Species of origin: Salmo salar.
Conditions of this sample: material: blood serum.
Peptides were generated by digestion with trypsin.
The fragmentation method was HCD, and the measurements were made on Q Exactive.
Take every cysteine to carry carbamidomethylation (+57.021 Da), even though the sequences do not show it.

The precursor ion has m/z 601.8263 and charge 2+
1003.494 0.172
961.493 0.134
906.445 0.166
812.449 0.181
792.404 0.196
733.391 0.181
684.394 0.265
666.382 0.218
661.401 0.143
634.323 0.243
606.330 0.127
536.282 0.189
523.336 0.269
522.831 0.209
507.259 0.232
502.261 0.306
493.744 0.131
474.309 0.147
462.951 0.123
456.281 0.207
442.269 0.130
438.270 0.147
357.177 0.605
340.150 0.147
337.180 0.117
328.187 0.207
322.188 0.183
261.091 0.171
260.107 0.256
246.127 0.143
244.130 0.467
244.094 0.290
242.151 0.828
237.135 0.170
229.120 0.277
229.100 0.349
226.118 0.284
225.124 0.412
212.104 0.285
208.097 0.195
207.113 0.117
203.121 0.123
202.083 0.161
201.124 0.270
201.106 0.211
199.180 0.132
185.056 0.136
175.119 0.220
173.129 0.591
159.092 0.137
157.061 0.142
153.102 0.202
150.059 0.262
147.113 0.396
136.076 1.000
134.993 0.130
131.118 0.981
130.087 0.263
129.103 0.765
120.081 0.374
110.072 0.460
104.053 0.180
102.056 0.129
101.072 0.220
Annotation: 150.059 = y1 +M, 634.323 = y5, 733.391 = y6 +V, 961.493 = y8 +DL, 242.151 = b2 +LQ, 357.177 = b3 +D, 812.449 = b7, 260.107 = y2-H2O, 261.091 = y2-NH3, 502.261 = y4-NH3, 536.282 = y9-H2O^2, 225.124 = b2-NH3, 340.150 = b3-NH3, 328.187 = internal DLV, 456.281 = internal LVDK, 101.072 = Q immonium, 104.053 = M immonium
Interpretation: LQDLVDKLQM
P(correct): 0.99
Molecular formula: C52H91N13O17S
Precursor mass error: +0.3 ppm
Matched intensity: 28%
Backbone bonds with an ion: 6 of 9
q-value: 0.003
Peptide ends: one end was not made by the enzyme
Residues whose order the peaks leave open: L1-Q2, D6-K7, L8-Q9